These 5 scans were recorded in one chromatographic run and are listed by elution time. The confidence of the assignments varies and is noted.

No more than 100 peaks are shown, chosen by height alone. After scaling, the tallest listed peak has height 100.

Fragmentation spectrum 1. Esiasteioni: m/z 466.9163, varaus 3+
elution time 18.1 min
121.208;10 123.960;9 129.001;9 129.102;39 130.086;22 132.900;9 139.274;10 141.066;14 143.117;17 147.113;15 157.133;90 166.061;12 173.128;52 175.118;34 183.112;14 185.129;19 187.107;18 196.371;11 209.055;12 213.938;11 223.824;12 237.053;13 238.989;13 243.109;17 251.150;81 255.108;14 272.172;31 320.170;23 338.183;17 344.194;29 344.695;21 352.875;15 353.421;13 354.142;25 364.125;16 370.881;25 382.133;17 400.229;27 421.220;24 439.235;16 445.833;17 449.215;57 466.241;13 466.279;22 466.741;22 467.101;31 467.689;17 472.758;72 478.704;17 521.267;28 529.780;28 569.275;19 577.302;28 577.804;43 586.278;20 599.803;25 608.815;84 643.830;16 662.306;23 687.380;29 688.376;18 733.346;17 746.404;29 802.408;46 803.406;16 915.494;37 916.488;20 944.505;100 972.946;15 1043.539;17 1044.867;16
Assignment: INQQLDTK[Carboxymethyl]QPR (fair, 75%)
Interpreted peaks: 175.118 -> y1; 272.172 -> y2; 400.229 -> y3; 687.380 -> y5; 344.194 -> y5++; 802.408 -> y6; 915.494 -> y7; 1043.539 -> y8; 577.302 -> y9-H2O++; 577.804 -> y9-NH3++; 338.183 -> b3-H2O; 344.695 -> y5++ iso1; 803.406 -> y6 iso1

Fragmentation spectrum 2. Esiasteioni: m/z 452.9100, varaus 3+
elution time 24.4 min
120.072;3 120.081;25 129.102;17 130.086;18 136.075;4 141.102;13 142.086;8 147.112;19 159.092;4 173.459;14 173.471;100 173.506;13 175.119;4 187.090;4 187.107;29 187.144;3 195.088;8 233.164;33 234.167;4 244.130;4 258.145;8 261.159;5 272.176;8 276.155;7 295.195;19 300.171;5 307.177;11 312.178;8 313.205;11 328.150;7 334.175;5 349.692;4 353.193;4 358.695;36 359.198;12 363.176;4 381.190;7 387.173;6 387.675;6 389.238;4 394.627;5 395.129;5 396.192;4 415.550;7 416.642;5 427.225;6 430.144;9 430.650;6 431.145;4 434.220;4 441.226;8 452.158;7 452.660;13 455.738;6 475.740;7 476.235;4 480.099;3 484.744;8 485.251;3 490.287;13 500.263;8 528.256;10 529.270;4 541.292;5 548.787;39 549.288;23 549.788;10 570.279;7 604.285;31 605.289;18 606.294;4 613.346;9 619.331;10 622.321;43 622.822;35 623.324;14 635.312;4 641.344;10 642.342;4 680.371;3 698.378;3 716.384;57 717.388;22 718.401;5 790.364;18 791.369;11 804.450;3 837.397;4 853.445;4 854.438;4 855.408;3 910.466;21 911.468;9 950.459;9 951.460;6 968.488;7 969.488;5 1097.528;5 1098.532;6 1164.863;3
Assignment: LFK[Carboxymethyl]GHPETLEK (fair, 75%)
Interpreted peaks: 147.112 -> y1; 276.155 -> y2; 389.238 -> y3; 490.287 -> y4; 619.331 -> y5; 716.384 -> y6; 358.695 -> y6++; 853.445 -> y7; 427.225 -> y7++; 910.466 -> y8; 455.738 -> y8++; 548.787 -> y9++; 622.321 -> y10++; 261.159 -> b2; 641.344 -> b5; 434.220 -> b7++; 968.488 -> b8; 484.744 -> b8++; 541.292 -> b9++; 129.102 -> y1-H2O; 130.086 -> y1-NH3; 258.145 -> y2-H2O; 698.378 -> y6-H2O; 349.692 -> y6-H2O++; 244.130 -> b4-NH3++; 950.459 -> b8-H2O; 475.740 -> b8-H2O++; 476.235 -> b8-NH3++; 233.164 -> a2; 613.346 -> a5; 195.088 -> internal GH; 328.150 -> internal PET; 334.175 -> internal FK[Carboxymethyl]; 381.190 -> internal K[Carboxymethyl]GH; 528.256 -> internal FK[Carboxymethyl]GH; 570.279 -> internal PETLE; 120.081 -> imm F; 234.167 -> a2 iso1; 359.198 -> y6++ iso1; 549.288 -> y9++ iso1; 549.788 -> y9++ iso2; 622.822 -> y10++ iso1; 623.324 -> y10++ iso2; 717.388 -> y6 iso1; 911.468 -> y8 iso1; 951.460 -> b8-H2O iso1; 969.488 -> b8 iso1

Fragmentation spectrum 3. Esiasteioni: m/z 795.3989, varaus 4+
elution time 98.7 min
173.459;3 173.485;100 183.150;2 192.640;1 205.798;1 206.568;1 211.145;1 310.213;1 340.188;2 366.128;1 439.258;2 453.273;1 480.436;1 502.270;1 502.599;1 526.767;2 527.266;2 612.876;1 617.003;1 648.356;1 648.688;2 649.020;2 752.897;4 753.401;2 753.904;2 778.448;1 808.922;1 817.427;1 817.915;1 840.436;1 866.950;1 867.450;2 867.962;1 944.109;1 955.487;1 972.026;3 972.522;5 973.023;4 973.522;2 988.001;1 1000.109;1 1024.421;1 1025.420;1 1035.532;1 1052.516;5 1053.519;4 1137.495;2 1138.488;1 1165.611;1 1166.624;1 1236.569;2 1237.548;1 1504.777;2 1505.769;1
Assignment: YASIC[Carboxymethyl]QQN[Deamidated]GIVPIVEPEILPDGDHDLKR (good, 85%)
Error: +0.4 ppm
Matched intensity: 32%
Interpreted peaks: 840.436 -> y7; 955.487 -> y8; 1052.516 -> y9; 526.767 -> y9++; 1165.611 -> y10; 1504.777 -> y13; 752.897 -> y13++; 502.270 -> y13+++; 817.427 -> y14++; 866.950 -> y15++; 972.026 -> y17++; 648.356 -> y17+++; 1024.421 -> b9; 1137.495 -> b10; 1236.569 -> b11; 808.922 -> y14-NH3++; 527.266 -> y9++ iso1; 648.688 -> y17+++ iso1; 649.020 -> y17+++ iso2; 753.401 -> y13++ iso1; 753.904 -> y13++ iso2; 867.450 -> y15++ iso1; 972.522 -> y17++ iso1; 973.023 -> y17++ iso2; 973.522 -> y17++ iso3; 1025.420 -> b9 iso1; 1053.519 -> y9 iso1; 1166.624 -> y10 iso1; 1505.769 -> y13 iso1

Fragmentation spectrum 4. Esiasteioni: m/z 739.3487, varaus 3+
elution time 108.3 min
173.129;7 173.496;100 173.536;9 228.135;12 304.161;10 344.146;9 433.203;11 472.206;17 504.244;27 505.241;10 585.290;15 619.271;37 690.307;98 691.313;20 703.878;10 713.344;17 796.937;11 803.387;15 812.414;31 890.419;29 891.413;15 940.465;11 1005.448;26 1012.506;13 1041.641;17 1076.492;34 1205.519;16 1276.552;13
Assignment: N[Deamidated]DLQLQVQAEADSLADAEER (good, 95%)
Error: +0.1 ppm
Matched intensity: 70%
Interpreted peaks: 304.161 -> y2; 433.203 -> y3; 504.244 -> y4; 619.271 -> y5; 690.307 -> y6; 803.387 -> y7; 890.419 -> y8; 1005.448 -> y9; 1076.492 -> y10; 1205.519 -> y11; 1276.552 -> y12; 344.146 -> b3; 472.206 -> b4; 585.290 -> b5; 713.344 -> b6; 812.414 -> b7; 940.465 -> b8; 228.135 -> internal QV; 691.313 -> y6 iso1

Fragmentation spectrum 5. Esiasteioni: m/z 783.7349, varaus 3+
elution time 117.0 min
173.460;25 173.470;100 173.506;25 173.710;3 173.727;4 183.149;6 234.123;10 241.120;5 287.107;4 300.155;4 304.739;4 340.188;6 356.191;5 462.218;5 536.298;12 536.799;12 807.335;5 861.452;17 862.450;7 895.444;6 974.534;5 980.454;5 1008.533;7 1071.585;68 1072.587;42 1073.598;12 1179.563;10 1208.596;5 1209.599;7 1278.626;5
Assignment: NFYGGN[Deamidated]GIVGAQVPLGAGIALAC[Carboxymethyl]K (tentative, 55%)
Interpreted peaks: 861.452 -> y9; 974.534 -> y10; 1071.585 -> y11; 536.298 -> y11++; 980.454 -> b10; 1179.563 -> b12; 1278.626 -> b13; 807.335 -> b8-NH3; 234.123 -> a2; 356.191 -> internal VGAQ; 536.799 -> y11++ iso1; 862.450 -> y9 iso1; 1072.587 -> y11 iso1; 1073.598 -> y11 iso2

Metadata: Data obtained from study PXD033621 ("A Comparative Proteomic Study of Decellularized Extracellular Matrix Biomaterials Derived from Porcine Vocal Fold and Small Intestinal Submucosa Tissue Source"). Origin (species): Sus scrofa. Vocal fold dECM made by NaCl lysis, nuclease and isopropanol washes, then cryomilling. Lysates run as a single stacking gel band, reduced with DTT, alkylated with iodoacetic acid, trypsin digested. Nano-LC C18 3 h gradient, Orbitrap Fusion, HCD top speed. The sample: material: vocal fold; treatment: native (not decellularized). The digesting enzyme was trypsin. Spectra were acquired on Orbitrap Fusion.